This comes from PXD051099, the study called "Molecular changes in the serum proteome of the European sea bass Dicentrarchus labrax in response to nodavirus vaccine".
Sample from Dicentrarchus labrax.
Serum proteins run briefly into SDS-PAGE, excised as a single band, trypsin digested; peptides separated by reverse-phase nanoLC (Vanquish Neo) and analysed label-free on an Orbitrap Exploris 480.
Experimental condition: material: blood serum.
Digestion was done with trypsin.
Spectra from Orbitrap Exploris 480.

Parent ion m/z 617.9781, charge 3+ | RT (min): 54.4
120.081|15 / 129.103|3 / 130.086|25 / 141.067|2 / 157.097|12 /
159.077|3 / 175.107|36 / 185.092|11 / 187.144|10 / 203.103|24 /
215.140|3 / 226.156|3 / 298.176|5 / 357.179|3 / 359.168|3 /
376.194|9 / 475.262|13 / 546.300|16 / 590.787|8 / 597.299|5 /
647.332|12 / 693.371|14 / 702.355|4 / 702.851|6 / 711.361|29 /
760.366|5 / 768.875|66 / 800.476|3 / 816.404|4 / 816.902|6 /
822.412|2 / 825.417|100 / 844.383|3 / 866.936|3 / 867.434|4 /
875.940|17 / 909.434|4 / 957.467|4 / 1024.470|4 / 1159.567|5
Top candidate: TTLDQIRDSEFAVNSR
Posterior probability: 0.99
Mods: none; Theoretical neutral mass: 1850.9123 Da; Precursor mass error: +0.1 ppm; Intensity explained: 86%; Bonds covered: 12 of 15; Protein match: Apolipoprotein C-I (apoc1, A0A8P4K6A5); Position in protein: 49-64; Observed mass: 1850.912 Da
Peak identities: imm(F) at 120.081, a2 at 175.107, b2-H2O at 185.092, internal TL-CO at 187.144, b2 at 203.103, internal TL at 215.140, b3-H2O at 298.176, internal LDQ at 357.179, y3-NH3 at 359.168, y3 at 376.194, y4 at 475.262, y5 at 546.300, y10++ at 590.787, y11++ at 647.332, y6 at 693.371, y12-H2O++ at 702.355, y12-NH3++ at 702.851, y12++ at 711.361, y13-NH3++ at 760.366, y13++ at 768.875, y14-H2O++ at 816.404, y14-NH3++ at 816.902, y7 at 822.412, y14++ at 825.417, y15-H2O++ at 866.936, y15-NH3++ at 867.434, y15++ at 875.940, y9 at 1024.470, b10 at 1159.567